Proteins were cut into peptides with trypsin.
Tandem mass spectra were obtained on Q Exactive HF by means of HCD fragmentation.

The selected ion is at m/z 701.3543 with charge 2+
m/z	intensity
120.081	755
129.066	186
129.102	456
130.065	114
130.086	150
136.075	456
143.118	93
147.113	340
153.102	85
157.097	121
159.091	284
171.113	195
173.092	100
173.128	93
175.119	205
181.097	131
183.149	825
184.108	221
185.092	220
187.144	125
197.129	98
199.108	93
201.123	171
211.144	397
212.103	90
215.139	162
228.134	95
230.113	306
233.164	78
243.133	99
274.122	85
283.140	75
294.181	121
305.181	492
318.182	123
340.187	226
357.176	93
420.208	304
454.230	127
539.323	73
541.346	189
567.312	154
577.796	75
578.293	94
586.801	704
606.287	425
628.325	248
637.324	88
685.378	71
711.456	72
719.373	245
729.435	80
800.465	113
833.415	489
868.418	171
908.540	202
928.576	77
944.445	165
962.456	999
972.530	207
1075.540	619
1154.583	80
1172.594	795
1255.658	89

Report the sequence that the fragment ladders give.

The precursor appears at m/z 701.3543 with charge 2+; its neutral mass is 1400.694 Da.

From a start of water plus a proton (19.018), the y ions read from the C-terminal end:
y1 147.113: +128.095 = K
y3 305.181: +158.068 = a gap (could be A + S, or G + T, in either order)
y4 420.208: +115.027 = D
y5 606.287: +186.079 = W
y6 719.373: +113.086 = L/I
y7 833.415: +114.042 = N
y8 962.456: +129.041 = E
y9 1075.540: +113.084 = L/I
y10 1172.594: +97.054 = P
How far from the last y ion to MH+? 229.11 = a gap (could be Q + T, in either order)

Start at 1.007 (a proton) and follow the b series from the N-terminus:
b? 129.066: +128.059 = a gap (could be Q, or A + G, in either order)
b? 230.113: +101.047 = T

These steps get as far as [128.059]TPLENLWD[158.068]K, leaving the gaps open. Each L may be isoleucine.

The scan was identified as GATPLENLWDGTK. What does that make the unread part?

GA accounts for the 128.059 gap (calc. 128.059).
GT accounts for the 158.068 gap (calc. 158.069).
Calculated mass 1400.694 Da; observed 1400.694 Da.

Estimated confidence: very strong
Matched peaks:
b2 129.07
y1-18 129.10
y1-17 130.09
y1 147.11
imm(W) 159.09
int TP-28 171.11
int AT 173.09
int TP-18 181.10
int PL-28 183.15
int TP 199.11
int PL 211.14
b3-18 212.10
int LE-28 215.14
int NL 228.13
b3 230.11
int LE 243.13
y3 305.18
int PLE 340.19
int LEN 357.18
y4 420.21
int PLEN 454.23
int PLENL 567.31
y10-18(2+) 577.80
y10-17(2+) 578.29
y10(2+) 586.80
y5 606.29
y11-18(2+) 628.33
y11(2+) 637.32
y6 719.37
y7 833.42
y8-18 944.45
y8 962.46
y9 1075.54
y10-18 1154.58
y10 1172.59